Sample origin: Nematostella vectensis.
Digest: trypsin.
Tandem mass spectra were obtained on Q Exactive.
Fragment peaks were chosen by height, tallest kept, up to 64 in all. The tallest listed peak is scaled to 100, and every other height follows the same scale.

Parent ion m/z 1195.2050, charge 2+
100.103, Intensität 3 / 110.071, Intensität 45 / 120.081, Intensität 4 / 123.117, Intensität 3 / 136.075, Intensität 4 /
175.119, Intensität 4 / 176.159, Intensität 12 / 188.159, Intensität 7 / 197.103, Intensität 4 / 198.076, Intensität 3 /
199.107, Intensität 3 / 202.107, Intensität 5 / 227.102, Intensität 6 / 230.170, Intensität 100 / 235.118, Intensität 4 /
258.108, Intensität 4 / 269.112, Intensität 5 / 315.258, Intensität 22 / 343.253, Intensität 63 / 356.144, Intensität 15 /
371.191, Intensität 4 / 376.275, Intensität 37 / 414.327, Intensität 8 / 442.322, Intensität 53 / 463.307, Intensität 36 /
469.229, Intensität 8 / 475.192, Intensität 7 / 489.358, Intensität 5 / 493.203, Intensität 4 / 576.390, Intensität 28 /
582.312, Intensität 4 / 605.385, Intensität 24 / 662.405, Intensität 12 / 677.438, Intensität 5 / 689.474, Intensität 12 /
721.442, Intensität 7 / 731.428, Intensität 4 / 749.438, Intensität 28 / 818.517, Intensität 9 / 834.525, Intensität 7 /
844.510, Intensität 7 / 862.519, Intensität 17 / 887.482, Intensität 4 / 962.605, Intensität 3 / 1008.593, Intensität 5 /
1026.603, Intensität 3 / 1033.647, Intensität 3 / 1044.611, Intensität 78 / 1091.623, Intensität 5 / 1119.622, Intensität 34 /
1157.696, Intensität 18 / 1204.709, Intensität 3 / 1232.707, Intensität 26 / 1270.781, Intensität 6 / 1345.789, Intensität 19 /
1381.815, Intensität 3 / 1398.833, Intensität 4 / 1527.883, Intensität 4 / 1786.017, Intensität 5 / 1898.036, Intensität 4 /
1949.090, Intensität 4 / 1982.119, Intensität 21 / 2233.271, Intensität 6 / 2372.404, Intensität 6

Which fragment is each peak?
136.075 is immonium Y, 199.107 is internal PE-CO, 227.102 is internal PE, 230.170 is intact tag, 258.108 is internal EQ, 315.258 is a1+, 343.253 is b1+, 356.144 is internal PEE, 371.191 is internal IEQ, 376.275 is y1+, 414.327 is a2+, 442.322 is b2+, 463.307 is y2+, 469.229 is internal IPEE, 576.390 is y3+, 582.312 is internal PEEIL, 605.385 is b3+, 662.405 is b4+, 689.474 is y4+, 721.442 is a5+, 731.428 is b5-H2O+, 749.438 is b5+, 818.517 is y5+, 834.525 is a6+, 844.510 is b6-H2O+, 862.519 is b6+, 1026.603 is y7-H2O+, 1044.611 is y7+, 1091.623 is a8+, 1119.622 is b8+, 1157.696 is y8+, 1204.709 is a9+, 1232.707 is b9+, 1270.781 is y9+, 1345.789 is b10+, 1381.815 is y10-NH3+, 1398.833 is y10+, 1527.883 is y11+

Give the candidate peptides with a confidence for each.
[TMT6plex]-LVYGSIEQIIPEEILSK[TMT6plex]
Reliability: confident

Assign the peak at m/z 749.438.
Identity of m/z 749.438: b5+ - the first 5 residues (LVYGS), charge 1+.

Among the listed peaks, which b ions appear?
b1, b2, b3, b4, b5, b6, b8, b9 and b10.

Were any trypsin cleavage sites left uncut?
The peptide contains none.

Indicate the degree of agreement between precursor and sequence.
A theoretical m/z of 1195.2034 puts the error at +1.4 ppm.